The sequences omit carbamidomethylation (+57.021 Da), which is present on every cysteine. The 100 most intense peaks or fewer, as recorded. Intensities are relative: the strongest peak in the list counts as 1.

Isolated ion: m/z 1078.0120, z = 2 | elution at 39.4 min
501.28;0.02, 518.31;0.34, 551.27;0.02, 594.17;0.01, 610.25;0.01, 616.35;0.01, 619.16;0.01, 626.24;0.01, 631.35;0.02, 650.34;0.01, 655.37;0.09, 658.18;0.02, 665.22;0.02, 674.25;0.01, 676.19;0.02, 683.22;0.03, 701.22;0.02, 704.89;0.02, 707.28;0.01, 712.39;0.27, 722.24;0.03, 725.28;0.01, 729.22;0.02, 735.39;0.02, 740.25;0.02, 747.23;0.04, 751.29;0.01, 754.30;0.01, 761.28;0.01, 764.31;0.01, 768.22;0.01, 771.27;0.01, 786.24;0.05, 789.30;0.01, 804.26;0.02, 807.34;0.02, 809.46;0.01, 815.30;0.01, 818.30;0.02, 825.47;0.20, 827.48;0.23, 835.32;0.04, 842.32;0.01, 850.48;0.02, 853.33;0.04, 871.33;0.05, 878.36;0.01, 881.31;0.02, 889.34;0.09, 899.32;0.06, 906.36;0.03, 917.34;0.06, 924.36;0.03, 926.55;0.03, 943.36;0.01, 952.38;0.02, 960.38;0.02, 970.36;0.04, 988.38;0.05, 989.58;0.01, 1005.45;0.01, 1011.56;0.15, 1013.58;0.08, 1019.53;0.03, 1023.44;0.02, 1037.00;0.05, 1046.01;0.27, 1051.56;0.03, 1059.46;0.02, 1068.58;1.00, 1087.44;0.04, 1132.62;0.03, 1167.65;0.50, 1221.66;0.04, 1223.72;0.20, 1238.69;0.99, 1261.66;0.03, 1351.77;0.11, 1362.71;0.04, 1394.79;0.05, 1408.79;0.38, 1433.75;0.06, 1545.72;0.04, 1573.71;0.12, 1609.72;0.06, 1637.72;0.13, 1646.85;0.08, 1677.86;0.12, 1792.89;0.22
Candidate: AGSM[Oxidation]DN[Ammonia-loss]GDGIAVGWLGHPVFR
Confidence: 0.70
Fragment annotation: y4-NH3 501.28 | y4 518.31 | y5 655.37 | y13++ 704.89 | y6 712.39 | b8-H2O 729.22 | b9-CH4SO 740.25 | b8 747.23 | b9-H2O 786.24 | b9 804.26 | y7 825.47 | b10-CH4SO 853.33 | a10 889.34 | b10-H2O 899.32 | b10 917.34 | a11 960.38 | b11-H2O 970.36 | b11 988.38 | y8 1011.56 | b12-CH4SO 1023.44 | prec-CH4SO++ 1046.01 | y9-NH3 1051.56 | y9 1068.58 | b12 1087.44 | y10 1167.65 | y11-NH3 1221.66 | y11 1238.69 | y12 1351.77 | y13 1408.79 | b17-CH4SO 1573.71 | a17 1609.72 | b17 1637.72 | y16 1677.86 | y17 1792.89

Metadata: The sample originates from Arabidopsis thaliana. The sample: strain: Col-0; time: 2.5 weeks growth; medium: soil, 16 hour photoperiod. Digestion of the proteins employed trypsin. Measured on Q Exactive.